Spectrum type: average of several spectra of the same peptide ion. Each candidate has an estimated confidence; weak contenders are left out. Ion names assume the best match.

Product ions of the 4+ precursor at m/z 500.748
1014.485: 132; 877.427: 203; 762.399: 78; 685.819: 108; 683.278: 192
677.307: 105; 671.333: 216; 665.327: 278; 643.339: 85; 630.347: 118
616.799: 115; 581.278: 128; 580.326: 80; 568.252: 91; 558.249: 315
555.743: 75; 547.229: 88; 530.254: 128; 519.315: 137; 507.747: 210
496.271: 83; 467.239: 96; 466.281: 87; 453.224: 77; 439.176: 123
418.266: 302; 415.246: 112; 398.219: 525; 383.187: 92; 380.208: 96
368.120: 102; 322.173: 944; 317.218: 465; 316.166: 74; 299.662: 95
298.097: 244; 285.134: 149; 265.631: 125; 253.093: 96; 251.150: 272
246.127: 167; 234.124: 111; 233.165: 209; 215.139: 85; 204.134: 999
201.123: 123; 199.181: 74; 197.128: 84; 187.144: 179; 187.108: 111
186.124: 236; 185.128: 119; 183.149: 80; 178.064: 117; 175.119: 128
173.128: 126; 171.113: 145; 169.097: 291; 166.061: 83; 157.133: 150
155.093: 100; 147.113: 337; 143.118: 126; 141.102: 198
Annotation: 147.113 = y1 +K, 204.134 = y2 +G, 317.218 = y3 +L, 418.266 = y4 +T, 519.315 = y5 +T, 762.399 = y7 +DQ, 877.427 = y8 +D, 1014.485 = y9 +H, 507.747 = y9(2+), 581.278 = y10(2+) +F, 616.799 = y11(2+) +A, 665.327 = y12(2+) +P, 398.219 = b3 +FLH, 558.249 = b4 +C(cam), 671.333 = b5 +L, 677.307 = b11(2+), 186.124 = y2-H2O, 187.108 = y2-NH3, 201.123 = y4-NH3(2+), 630.347 = y6-NH3, 380.208 = b3-H2O, 233.165 = a2, 530.254 = a4, 643.339 = a5, 141.102 = internal-PA-CO, 143.118 = internal-LG-CO, 169.097 = internal-PA, 171.113 = internal-LG, 187.144 = internal-TL-CO, 197.128 = internal-TL-H2O, 215.139 = internal-TL, 251.150 = internal-LH, 253.093 = internal-HD, 285.134 = internal-FH, 298.097 = internal-HC(cam), 316.166 = internal-PAF, 368.120 = internal-HDD, 453.224 = internal-PAFH, 568.252 = internal-PAFHD, 683.278 = internal-PAFHDD
Best hit: FLHC(cam)LPAFHDDQTTLGK - 0.99
Modifications: carbamidomethylation on C4; Chemical formula: C90H134N24O26S; Calculated mass: 1998.9622 Da; Bonds covered: 14 of 16; Residues the ladder does not order: F1-H3

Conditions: Taxonomy: Escherichia coli. These are HCD spectra.